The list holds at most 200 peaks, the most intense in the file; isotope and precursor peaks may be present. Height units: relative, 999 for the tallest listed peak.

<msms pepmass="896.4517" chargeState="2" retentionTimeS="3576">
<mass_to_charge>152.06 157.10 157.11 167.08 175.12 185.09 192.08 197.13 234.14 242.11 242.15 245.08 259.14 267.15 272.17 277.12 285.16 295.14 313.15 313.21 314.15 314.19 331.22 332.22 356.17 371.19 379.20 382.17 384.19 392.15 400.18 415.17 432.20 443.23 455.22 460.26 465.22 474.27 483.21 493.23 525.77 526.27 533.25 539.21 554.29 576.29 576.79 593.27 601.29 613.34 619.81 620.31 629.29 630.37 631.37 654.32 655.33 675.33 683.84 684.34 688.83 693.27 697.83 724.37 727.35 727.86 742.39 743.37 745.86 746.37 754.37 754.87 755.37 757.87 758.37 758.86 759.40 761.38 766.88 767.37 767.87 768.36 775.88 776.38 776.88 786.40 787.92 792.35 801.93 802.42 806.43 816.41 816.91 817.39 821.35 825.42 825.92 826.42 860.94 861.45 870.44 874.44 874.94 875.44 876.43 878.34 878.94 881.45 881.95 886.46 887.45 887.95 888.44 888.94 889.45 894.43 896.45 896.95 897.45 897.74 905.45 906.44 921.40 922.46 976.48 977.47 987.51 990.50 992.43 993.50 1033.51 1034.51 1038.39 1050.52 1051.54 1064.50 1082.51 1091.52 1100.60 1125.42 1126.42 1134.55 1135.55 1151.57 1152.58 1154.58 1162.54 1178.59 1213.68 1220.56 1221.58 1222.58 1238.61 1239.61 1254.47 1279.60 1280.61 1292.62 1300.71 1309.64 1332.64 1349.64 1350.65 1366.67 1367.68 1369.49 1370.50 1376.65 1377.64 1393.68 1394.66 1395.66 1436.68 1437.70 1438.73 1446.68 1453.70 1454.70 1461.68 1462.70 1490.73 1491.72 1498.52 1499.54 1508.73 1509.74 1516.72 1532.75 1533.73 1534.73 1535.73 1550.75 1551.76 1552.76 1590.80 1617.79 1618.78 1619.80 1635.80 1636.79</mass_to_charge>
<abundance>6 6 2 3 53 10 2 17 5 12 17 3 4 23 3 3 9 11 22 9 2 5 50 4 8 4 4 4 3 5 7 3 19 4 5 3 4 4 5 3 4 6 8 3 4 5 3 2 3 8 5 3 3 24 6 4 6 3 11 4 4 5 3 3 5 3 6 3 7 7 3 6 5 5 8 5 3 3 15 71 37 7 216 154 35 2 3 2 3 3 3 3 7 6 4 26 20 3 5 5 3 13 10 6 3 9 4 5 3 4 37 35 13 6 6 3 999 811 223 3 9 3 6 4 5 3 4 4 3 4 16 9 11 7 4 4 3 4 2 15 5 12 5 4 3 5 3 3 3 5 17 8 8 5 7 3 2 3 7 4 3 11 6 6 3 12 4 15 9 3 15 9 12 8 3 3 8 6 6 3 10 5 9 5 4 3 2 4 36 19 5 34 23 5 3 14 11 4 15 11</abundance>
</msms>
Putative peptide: AAVPSGASTGAYEAVERR - very strong
Modifications: none
Chemical formula: C75H122N24O27
Theoretical neutral mass: 1790.8911 Da
Explained intensity: 85%
Cleavages seen: 16 of 17
Protein match: Enolase (eno, Q5LQL4)
Position in protein: 35-52
Protein's organism: Ruegeria pomeroyi
Precursor neutral mass: 1790.889 Da
Residues whose order the peaks leave open: A14-V15
Ions assigned:
157.10,internal PS-CO
157.11,y1-H2O
167.08,internal PS-H2O
175.12,y1
185.09,internal PS
197.13,internal VP
242.11,internal PSG
242.15,b3
313.15,internal PSGA
313.21,y2-H2O
314.15,internal PSGA M+1
314.19,y2-NH3
331.22,y2
332.22,y2 M+1
400.18,internal PSGAS
443.23,y3-NH3
460.26,y3
525.77,y9 2+
554.29,b7
576.29,y10 2+
576.79,y10 2+ M+1
613.34,y5-NH3
619.81,y11 2+
620.31,y11 2+ M+1
630.37,y5
631.37,y5 M+1
655.33,y12 2+
683.84,y13 2+
684.34,y13 2+ M+1
724.37,b9-H2O
727.35,y14 2+
727.86,y14 2+ M+1
759.40,y6
766.88,y15-H2O 2+
767.37,y15-NH3 2+
767.87,y15-NH3 2+ M+1
768.36,y15-NH3 2+ M+2
775.88,y15 2+
776.38,y15 2+ M+1
776.88,y15 2+ M+2
816.41,y16-H2O 2+
816.91,y16-NH3 2+
825.42,y16 2+
825.92,y16 2+ M+1
826.42,y16 2+ M+2
860.94,y17 2+
870.44,b11
887.45,precursor-H2O 2+
887.95,precursor-H2O 2+ M+1
888.44,precursor-H2O 2+ M+2
888.94,precursor-H2O 2+ M+3
896.45,precursor 2+
896.95,precursor 2+ M+1
897.45,precursor 2+ M+2
905.45,y7-NH3
922.46,y7
976.48,y8-NH3
993.50,y8
1033.51,b12
1034.51,b12 M+1
1050.52,y9
1134.55,y10-NH3
1135.55,y10-NH3 M+1
1151.57,y10
1162.54,b13
1221.58,y11-NH3
1222.58,y11-NH3 M+1
1238.61,y11
1239.61,y11 M+1
1292.62,y12-NH3
1309.64,y12
1332.64,b15
1349.64,y13-NH3
1350.65,y13-NH3 M+1
1366.67,y13
1367.68,y13 M+1
1436.68,y14-NH3
1453.70,y14
1454.70,y14 M+1
1461.68,b16
1532.75,y15-H2O
1533.73,y15-NH3
1534.73,y15-NH3 M+1
1535.73,y15-NH3 M+2
1550.75,y15
1551.76,y15 M+1
1552.76,y15 M+2
1617.79,b17
1618.78,b17 M+1
Probably mixed in: FFEDESC(cam)GQC(cam)TPC(cam)R [z=2] - b2 295.14, y3 432.20, y4 533.25, b4 539.21, y8 1038.39, y9 1125.42, y10 1254.47, y11 1369.49

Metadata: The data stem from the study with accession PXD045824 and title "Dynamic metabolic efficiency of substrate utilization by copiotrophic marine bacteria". The study covers Alteromonas macleodii and Ruegeria pomeroyi DSS-3. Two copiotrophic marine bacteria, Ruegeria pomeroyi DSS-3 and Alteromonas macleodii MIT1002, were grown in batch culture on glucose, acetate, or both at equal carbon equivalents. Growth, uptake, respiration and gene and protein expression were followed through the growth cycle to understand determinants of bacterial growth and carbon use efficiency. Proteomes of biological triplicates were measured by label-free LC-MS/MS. Digestion enzyme: trypsin. Run on Orbitrap Fusion.